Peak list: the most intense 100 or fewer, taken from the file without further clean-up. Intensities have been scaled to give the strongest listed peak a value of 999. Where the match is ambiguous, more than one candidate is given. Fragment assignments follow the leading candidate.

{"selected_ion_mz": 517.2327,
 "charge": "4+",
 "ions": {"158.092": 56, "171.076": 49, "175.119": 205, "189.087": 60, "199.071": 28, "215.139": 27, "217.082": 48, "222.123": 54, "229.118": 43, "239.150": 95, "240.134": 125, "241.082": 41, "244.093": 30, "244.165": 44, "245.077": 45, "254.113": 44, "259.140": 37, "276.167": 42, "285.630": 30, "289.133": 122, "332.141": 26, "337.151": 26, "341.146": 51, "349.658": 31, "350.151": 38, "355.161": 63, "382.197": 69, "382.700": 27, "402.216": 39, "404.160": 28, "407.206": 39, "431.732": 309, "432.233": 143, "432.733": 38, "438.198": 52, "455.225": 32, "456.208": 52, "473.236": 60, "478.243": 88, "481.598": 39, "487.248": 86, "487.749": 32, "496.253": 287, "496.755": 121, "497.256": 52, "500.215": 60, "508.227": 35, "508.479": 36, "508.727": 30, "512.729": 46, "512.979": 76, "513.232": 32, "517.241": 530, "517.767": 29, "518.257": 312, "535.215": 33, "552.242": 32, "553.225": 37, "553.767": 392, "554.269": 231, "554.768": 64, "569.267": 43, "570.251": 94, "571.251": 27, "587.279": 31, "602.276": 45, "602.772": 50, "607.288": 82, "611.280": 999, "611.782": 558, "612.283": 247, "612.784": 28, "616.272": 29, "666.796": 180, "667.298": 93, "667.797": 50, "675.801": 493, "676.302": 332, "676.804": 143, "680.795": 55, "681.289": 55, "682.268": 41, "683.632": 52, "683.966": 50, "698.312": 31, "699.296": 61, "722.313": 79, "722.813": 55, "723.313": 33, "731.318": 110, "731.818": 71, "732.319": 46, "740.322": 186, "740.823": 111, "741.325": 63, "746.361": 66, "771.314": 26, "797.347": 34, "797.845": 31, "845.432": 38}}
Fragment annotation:
mz,ion
158.092,y1-NH3+
175.119,y1+
189.087,internal N[Deamidated]T-CO
199.071,internal N[Deamidated]T-H2O
217.082,internal N[Deamidated]T
229.118,internal EV
239.150,b2-H2O+
240.134,b2-NH3+
244.093,internal NE
245.077,internal ED
259.140,y2-NH3+
276.167,y2+
285.630,b5-NH3++
349.658,b6-H2O++
350.151,b6-NH3++
355.161,b3-NH3+
382.197,y6++
382.700,y6++ isotope
407.206,y3+
431.732,y7++
432.233,y7++ isotope
432.733,y7++ 2nd isotope
455.225,b4-H2O+
456.208,b4-NH3+
473.236,b4+
478.243,y4+
487.248,y8-H2O++
487.749,y8-H2O++ isotope
496.253,y8++
496.755,y8++ isotope
497.256,y8++ 2nd isotope
512.729,p-H2O++++
512.979,p-NH3++++
513.232,p-NH3++++ isotope
553.767,y9++
554.269,y9++ isotope
554.768,y9++ 2nd isotope
569.267,b5-H2O+
570.251,b5-NH3+
571.251,b5-NH3+ isotope
587.279,b5+
602.276,y10-H2O++
602.772,y10-NH3++
607.288,y5+
611.280,y10++
611.782,y10++ isotope
612.283,y10++ 2nd isotope
612.784,y10++ 3rd isotope
666.796,y11-H2O++
667.298,y11-H2O++ isotope
667.797,y11-H2O++ 2nd isotope
675.801,y11++
676.302,y11++ isotope
676.804,y11++ 2nd isotope
698.312,b6-H2O+
699.296,b6-NH3+
731.318,y12-H2O++
731.818,y12-H2O++ isotope
732.319,y12-H2O++ 2nd isotope
740.322,y12++
740.823,y12++ isotope
741.325,y12++ 2nd isotope
746.361,y6-NH3+
797.347,y13++
797.845,y13++ isotope
845.432,y7-NH3+
ID: QKN[Deamidated]TNEEDDEVREAMTR, probable
Calculated monoisotopic mass: 2064.9018 Da
Mass error: -0.1 ppm
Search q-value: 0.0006
Source protein: Double-strand break repair protein MRE11 (MRE11, P49959)
Protein positions: 509-525

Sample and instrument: The biological material was derived from Homo sapiens. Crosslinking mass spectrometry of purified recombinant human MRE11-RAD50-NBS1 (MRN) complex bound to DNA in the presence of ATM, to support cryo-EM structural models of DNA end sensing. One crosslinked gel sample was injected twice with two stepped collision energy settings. Conditions of this sample: material: purified recombinant MRN complex with ATM and DNA; strain: Expi293F (expression host); treatment: BS3 crosslinking with 80 bp dsDNA, ATP and ATM; extract: in-gel trypsin digest. Cleavage enzyme: trypsin. Run on Orbitrap Exploris 480. Where isotope peaks gave a fragment's charge, it was converted to its singly charged m/z.